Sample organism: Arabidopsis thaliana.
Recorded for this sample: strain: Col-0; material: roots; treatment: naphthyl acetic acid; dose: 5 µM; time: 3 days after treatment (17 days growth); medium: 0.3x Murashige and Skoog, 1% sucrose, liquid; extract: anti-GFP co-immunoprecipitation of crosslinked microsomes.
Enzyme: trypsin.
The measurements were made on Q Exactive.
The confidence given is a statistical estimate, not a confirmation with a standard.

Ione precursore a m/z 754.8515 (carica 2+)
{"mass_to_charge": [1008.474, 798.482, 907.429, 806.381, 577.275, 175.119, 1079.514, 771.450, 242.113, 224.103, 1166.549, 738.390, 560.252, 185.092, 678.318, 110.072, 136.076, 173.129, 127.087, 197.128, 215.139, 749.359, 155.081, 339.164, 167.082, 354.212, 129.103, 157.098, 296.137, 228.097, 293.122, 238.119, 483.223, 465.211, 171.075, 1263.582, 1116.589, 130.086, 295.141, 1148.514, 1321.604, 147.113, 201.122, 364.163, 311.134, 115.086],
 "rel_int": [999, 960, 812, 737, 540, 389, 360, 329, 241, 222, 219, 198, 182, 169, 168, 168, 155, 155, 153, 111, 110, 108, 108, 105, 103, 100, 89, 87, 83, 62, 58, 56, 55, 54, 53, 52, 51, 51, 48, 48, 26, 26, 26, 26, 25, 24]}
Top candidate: TSGPSATTGATPSSMR, probability 99%
Modified residues: none | Calculated monoisotopic mass: 1507.6937 Da | Cleavages seen: 9 of 15 | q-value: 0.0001 | Measured neutral mass: 1507.688 Da | Order not fixed by the main ion series: T1-P4, P12-M15
Ions assigned:
- 127.087: int(GP-CO)
- 155.081: int(GP)
- 157.098: int(PS-CO)
- 167.082: int(PS-H2O)
- 171.075: b2-H2O
- 175.119: y1
- 185.092: int(PS)
- 224.103: int(SGP-H2O)
- 228.097: b3-H2O
- 242.113: int(SGP)
- 483.223: b6-H2O
- 560.252: y5-NH3
- 577.275: y5
- 678.318: y6
- 749.359: y7
- 806.381: y8
- 907.429: y9
- 1008.474: y10
- 1079.514: y11
- 1166.549: y12